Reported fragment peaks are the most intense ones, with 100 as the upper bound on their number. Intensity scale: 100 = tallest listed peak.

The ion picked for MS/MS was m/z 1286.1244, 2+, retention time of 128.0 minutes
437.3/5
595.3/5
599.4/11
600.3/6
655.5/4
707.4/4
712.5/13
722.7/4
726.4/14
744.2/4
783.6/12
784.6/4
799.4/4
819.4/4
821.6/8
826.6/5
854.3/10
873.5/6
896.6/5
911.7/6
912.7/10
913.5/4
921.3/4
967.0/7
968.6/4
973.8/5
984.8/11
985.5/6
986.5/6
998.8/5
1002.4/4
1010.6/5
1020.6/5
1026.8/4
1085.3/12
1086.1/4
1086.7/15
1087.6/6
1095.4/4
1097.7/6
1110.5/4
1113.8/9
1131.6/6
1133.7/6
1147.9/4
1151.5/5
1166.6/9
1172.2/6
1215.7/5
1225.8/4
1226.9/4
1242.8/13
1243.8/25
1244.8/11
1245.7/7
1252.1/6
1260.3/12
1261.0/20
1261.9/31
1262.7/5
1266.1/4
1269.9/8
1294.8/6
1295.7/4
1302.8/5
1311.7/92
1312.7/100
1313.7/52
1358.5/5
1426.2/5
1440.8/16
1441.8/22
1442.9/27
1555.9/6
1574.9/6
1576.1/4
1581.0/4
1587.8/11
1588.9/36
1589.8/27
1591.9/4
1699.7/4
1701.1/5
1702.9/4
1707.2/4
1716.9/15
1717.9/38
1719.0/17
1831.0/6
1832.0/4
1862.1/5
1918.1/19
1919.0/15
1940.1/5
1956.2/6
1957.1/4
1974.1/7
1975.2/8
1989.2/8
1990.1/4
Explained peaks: 599.4: y5 | 712.5: y6 | 783.6: y7 | 911.7: y8 | 998.8: y9 | 1311.7: y12 | 1440.8: y13 | 1587.8: y14 | 1716.9: y15 | 655.5: b6 | 984.8: b9 | 1131.6: b10 | 1294.8: y12-NH3 | 1113.8: b10-H2O | 1242.8: b11-H2O | 1243.8: b11-NH3 | 1555.9: b14-H2O | 784.6: y7+i | 1244.8: b11-NH3+i | 1295.7: y12-NH3+i
Proposed peptide: LQLNDASLEFEPESSQALGFGYR (99%)
PTMs: none | Monoisotopic mass: 2570.2289 Da | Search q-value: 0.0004 | Protein: Elongation factor 4 (lepA, A6QHC7) | Species: Staphylococcus aureus | Order not fixed by the main ion series: L1-A6, S7-L8, P12-S14, G19-R23

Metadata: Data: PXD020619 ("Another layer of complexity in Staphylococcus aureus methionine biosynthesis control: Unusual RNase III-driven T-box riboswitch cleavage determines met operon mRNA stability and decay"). Sample: Staphylococcus aureus subsp. aureus str. Newman. Protein digestion was performed with trypsin. Fragmentation: CID. Fragments were measured at unit resolution, so match them within 0.5 m/z.